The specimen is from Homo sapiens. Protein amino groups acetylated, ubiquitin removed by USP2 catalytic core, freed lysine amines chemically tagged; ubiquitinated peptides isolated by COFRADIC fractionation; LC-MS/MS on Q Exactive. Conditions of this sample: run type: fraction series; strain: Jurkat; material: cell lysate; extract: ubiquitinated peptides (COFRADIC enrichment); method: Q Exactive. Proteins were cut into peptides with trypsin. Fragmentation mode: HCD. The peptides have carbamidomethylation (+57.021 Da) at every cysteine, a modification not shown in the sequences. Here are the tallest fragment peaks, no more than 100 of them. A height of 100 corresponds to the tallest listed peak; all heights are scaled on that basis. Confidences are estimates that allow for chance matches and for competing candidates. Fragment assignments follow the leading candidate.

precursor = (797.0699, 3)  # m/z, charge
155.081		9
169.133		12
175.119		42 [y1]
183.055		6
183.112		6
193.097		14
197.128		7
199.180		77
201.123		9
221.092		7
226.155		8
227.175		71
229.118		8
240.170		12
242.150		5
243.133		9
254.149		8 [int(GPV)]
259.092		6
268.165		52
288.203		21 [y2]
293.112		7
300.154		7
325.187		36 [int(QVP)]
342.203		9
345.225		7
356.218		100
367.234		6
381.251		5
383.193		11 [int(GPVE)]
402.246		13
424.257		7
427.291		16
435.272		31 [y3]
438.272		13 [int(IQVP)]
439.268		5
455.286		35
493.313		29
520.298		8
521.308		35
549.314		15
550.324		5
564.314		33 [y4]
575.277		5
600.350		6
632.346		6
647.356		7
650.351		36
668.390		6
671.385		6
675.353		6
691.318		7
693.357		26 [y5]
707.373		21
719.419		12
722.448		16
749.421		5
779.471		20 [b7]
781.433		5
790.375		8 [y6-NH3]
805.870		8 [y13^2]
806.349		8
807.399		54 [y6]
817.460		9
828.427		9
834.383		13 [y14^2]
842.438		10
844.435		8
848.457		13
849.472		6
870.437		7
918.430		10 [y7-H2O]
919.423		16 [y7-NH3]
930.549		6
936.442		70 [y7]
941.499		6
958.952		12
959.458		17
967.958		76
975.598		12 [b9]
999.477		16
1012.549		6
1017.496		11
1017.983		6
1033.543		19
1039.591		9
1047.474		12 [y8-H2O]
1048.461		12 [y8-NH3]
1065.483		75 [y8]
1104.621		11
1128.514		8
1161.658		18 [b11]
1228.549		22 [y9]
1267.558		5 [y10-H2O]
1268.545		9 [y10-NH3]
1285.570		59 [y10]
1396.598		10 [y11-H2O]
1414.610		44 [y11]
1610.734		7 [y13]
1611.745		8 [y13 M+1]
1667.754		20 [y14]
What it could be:
#1 [Carbamyl]-LIQVPKGPVEGYEENEEFLR: 0.55
#2 LIQVPK[Carbamyl]GPVEGYEENEEFLR: 0.45
The peaks do not settle the modification site.
Protein match: Multifunctional methyltransferase subunit TRM112-like protein (TRMT112, Q9UI30); Organism: Homo sapiens; Precursor neutral mass: 2388.188 Da